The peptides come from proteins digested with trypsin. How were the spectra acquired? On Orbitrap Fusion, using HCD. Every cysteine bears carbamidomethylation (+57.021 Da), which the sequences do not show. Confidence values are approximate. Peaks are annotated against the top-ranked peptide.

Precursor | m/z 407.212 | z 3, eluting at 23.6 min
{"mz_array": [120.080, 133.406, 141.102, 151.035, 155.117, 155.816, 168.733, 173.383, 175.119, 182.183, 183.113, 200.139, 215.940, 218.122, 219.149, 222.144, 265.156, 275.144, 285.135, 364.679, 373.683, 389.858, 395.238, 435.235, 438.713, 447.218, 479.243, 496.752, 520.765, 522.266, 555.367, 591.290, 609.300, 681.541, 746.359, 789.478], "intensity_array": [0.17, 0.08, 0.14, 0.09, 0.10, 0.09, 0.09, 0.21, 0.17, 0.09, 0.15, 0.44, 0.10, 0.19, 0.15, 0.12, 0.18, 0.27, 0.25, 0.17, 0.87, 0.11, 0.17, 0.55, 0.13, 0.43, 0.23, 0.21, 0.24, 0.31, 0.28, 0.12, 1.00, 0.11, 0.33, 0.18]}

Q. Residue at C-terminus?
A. R, arginine.

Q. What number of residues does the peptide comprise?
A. 10 residues.

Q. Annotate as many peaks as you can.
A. 609.300 (y5), 373.683 (y6++), 435.235 (y3), 200.139 (a2), 447.218 (y7++), 746.359 (y6), 522.266 (y4), 285.135 (internal-FH), 496.752 (y8++), 218.122 (y3++), 120.080 (imm F), 364.679 (y6-H2O++), 175.119 (y1), 591.290 (y5-H2O)

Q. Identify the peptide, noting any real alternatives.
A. NLVFHSSPYR (0.99)

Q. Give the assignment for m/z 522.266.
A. m/z: 522.266 | Ion: y4 | Description: the last 4 residues (SPYR), charge 1+

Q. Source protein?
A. Galactose-1-phosphate uridylyltransferase (galT, A0A0D8FXY7), residues 272 to 281.